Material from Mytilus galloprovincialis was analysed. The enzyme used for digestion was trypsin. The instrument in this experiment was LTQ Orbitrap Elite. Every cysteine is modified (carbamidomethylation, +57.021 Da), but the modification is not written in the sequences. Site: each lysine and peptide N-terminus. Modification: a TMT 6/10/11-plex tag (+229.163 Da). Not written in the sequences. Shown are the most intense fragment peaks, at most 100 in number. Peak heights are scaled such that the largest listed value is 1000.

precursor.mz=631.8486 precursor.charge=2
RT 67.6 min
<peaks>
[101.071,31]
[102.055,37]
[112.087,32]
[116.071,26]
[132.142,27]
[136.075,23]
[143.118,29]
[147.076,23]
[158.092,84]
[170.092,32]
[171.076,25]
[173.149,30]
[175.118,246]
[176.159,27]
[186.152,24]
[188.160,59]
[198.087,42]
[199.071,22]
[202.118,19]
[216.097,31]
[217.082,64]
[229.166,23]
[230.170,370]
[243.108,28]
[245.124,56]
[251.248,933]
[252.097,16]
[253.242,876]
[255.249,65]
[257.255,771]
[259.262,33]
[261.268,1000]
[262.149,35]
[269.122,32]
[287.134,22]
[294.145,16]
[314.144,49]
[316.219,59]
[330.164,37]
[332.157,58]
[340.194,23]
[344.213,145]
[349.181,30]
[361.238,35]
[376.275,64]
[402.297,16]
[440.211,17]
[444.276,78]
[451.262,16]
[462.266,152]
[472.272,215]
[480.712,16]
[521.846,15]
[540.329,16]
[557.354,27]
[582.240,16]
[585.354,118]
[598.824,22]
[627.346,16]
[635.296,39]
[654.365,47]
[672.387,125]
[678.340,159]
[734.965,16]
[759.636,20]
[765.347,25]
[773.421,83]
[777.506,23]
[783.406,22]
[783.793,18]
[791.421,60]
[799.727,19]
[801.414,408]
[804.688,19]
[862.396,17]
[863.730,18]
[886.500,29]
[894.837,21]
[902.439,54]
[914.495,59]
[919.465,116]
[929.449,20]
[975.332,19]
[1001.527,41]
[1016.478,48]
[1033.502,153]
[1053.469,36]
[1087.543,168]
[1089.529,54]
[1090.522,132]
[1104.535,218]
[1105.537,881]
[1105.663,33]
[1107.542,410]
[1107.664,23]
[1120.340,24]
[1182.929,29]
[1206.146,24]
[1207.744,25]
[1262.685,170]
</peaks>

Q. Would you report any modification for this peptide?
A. No, none.

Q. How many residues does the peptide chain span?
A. 9 residues.

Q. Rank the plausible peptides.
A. NQISELSSR (0.99)

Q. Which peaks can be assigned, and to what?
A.
101.07 Imm-Q
102.06 Imm-E
112.09 Imm-R-17
158.09 y1-17
175.12 y1
230.17 whole tag
245.12 y2-17
262.15 y2
316.22 a1
332.16 y3-17
344.21 b1
349.18 y3
444.28 a2
462.27 y4
472.27 b2
557.35 a3
585.35 b3
672.39 b4
678.34 y6
773.42 y7-18
791.42 y7
1262.69 p

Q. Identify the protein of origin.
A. Mitochondria-eating protein C-terminal domain-containing protein (MGAL_10B048980, A0A8B6BW48), residues 341 to 349.